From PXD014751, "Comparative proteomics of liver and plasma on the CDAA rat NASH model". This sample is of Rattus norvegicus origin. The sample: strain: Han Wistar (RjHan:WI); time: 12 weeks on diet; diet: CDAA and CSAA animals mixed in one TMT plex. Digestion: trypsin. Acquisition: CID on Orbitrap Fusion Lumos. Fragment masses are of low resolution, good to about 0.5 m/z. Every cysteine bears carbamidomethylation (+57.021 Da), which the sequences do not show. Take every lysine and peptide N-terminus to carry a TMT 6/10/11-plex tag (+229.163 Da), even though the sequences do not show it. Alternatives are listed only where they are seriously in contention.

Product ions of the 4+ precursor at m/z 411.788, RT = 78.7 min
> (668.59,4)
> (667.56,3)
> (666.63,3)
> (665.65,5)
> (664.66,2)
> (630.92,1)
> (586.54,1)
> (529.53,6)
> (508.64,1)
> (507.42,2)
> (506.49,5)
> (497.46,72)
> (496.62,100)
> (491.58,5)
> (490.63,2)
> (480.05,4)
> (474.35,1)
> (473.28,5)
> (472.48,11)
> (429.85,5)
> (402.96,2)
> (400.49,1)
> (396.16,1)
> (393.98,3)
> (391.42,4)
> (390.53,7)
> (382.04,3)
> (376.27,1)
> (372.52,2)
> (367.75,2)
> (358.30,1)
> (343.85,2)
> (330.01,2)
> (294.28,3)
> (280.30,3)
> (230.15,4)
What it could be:
- KVGKAPK, probability 0.90
Modified residues: only the fixed ones
Calculated monoisotopic mass: 1643.1269 Da
Bond coverage: 2 of 6
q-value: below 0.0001
Observed mass: 1643.123 Da
Assigned peaks:
> (668.59,4) (none)
> (667.56,3) (none)
> (666.63,3) (none)
> (665.65,5) (none)
> (664.66,2) (none)
> (630.92,1) (none)
> (586.54,1) (none)
> (529.53,6) (y6^2)
> (508.64,1) (none)
> (507.42,2) (none)
> (506.49,5) (none)
> (497.46,72) (none)
> (496.62,100) (none)
> (491.58,5) (none)
> (490.63,2) (none)
> (480.05,4) (y5^2)
> (474.35,1) (none)
> (473.28,5) (none)
> (472.48,11) (none)
> (429.85,5) (none)
> (402.96,2) (none)
> (400.49,1) (none)
> (396.16,1) (none)
> (393.98,3) (none)
> (391.42,4) (none)
> (390.53,7) (none)
> (382.04,3) (none)
> (376.27,1) (none)
> (372.52,2) (none)
> (367.75,2) (none)
> (358.30,1) (none)
> (343.85,2) (none)
> (330.01,2) (none)
> (294.28,3) (none)
> (280.30,3) (none)
> (230.15,4) (none)